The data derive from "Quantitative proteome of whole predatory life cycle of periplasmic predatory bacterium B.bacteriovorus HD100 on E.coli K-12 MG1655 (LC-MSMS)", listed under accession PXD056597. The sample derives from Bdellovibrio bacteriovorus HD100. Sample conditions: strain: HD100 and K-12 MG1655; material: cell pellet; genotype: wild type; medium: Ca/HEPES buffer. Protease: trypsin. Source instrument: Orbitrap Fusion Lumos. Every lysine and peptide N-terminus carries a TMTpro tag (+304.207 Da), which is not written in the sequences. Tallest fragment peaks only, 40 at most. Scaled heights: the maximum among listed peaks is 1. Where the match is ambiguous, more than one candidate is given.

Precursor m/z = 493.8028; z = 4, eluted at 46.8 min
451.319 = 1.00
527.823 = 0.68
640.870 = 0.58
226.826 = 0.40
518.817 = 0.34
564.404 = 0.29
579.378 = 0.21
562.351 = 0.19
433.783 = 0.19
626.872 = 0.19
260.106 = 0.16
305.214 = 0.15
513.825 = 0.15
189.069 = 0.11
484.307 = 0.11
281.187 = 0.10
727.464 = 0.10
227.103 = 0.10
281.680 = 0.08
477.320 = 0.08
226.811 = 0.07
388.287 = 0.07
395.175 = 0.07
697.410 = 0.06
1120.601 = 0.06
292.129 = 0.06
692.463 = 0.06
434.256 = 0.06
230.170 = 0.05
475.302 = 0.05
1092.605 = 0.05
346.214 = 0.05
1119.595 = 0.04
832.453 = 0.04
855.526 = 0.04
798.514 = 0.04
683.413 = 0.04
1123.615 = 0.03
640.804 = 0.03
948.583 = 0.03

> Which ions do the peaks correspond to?
451.319: y1 +K, 579.378: y2 +Q, 692.463: y3 +L, 434.256: b1 +E, 433.783: b2++ +K, 484.307: b3++ +T, 527.823: b4++ +S, 640.870: b6++ +PE, 697.410: b7++ +L, 562.351: y2-NH3, 281.680: y2-NH3++, 475.302: b3-H2O++, 518.817: b4-H2O++, 227.103: internal PE, 305.214: whole tag

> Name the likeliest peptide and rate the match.
EKTSPELQK
ID confidence: 99%

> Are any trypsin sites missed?
Yes: after K2 (1 in all).